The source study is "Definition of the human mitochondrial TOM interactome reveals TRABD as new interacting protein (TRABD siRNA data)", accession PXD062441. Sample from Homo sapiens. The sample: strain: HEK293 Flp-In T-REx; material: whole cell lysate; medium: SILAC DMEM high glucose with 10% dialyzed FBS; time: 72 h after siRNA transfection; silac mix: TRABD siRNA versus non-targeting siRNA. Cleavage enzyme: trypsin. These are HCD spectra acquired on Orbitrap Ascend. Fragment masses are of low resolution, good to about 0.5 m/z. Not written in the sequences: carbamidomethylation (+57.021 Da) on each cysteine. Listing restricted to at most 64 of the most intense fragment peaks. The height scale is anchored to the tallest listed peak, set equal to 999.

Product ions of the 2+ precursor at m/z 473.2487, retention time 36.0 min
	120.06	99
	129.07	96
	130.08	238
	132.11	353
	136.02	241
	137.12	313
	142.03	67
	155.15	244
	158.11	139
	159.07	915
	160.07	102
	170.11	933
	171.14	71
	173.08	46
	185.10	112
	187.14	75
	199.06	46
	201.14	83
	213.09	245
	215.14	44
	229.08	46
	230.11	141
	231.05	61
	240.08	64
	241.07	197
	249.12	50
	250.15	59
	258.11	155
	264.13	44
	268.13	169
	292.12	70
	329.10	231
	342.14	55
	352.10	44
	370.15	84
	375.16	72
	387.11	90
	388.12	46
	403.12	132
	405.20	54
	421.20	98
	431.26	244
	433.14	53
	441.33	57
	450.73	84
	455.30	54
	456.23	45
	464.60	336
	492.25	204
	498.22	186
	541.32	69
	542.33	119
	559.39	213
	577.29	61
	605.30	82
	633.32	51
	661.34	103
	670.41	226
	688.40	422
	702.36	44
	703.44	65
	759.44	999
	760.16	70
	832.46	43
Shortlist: {"WAEQYLK[+8.0142]": "99%"}
Modified residues: a heavy SILAC label on K7 | Precursor error: -2.0 ppm | Cleavages seen: 6 of 6 | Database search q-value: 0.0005 | Protein match: Endoplasmic reticulum resident protein 29 (ERP29, P30040) | Residues: 198-204 | Taxon: Homo sapiens
What each peak is: y1 +K[+8.0142] 155.15 | y2 +L 268.13 | y3 +Y 431.26 | y4 +Q 559.39 | y5 +E 688.40 | y6 +A 759.44 | b2 +WA 258.11 | b3 +E 387.11 | y1-H2O 137.12 | y2-H2O 250.15 | y4-H2O 541.32 | y4-NH3 542.33 | y5-H2O 670.41 | b2-H2O 240.08 | b4-NH3 498.22 | b5-NH3 661.34 | a2 230.11 | p-H2O++ 464.60 | immonium Y 136.02